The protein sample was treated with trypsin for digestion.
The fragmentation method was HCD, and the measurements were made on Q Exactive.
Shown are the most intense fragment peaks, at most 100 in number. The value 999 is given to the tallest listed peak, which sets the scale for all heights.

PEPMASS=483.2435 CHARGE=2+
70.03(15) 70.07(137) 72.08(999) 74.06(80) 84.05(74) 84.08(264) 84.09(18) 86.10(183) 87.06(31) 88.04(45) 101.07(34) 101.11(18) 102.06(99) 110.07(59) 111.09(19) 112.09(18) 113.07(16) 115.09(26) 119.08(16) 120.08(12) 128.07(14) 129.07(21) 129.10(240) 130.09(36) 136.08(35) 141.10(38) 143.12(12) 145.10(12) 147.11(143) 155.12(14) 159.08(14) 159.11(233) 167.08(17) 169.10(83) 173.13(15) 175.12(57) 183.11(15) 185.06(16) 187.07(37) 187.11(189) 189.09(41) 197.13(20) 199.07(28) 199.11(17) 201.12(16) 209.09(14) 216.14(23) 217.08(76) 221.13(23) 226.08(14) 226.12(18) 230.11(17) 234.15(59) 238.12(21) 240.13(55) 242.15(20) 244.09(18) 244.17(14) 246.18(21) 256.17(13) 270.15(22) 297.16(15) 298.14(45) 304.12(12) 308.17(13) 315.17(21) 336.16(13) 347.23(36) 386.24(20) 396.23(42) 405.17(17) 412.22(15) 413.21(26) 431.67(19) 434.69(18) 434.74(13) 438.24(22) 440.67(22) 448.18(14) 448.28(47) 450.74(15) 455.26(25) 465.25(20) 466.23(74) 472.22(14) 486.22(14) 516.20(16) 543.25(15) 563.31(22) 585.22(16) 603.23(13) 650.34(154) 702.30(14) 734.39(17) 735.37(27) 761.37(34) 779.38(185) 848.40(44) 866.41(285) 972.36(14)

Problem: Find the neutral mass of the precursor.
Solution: Take the m/z, subtract 1.00728, multiply what remains by 2, and you get 964.472 Da.

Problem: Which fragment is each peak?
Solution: 147.11 (y1) | 246.18 (y2) | 347.23 (y3) | 448.28 (y4) | 650.34 (y6) | 779.38 (y7) | 866.41 (y8) | 187.11 (b2) | 129.10 (y1-18) | 130.09 (y1-17) | 761.37 (y7-18) | 848.40 (y8-18) | 169.10 (b2-18) | 298.14 (b3-18) | 702.30 (b7-18) | 159.11 (a2) | 173.13 (internal-TV-28) | 183.11 (internal-TV-18) | 189.09 (internal-SE-28) | 199.07 (internal-SE-18) | 201.12 (internal-TV) | 217.08 (internal-SE) | 72.08 (imm. V) | 74.06 (imm. T) | 84.05 (imm. E-18) | 84.08 (imm. K-17) | 88.04 (imm. D) | 101.11 (imm. K) | 102.06 (imm. E)

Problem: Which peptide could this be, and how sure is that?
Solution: VSESDTTVK
Estimated probability: 99%
Other candidates: -

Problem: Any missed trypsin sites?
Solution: Zero missed sites.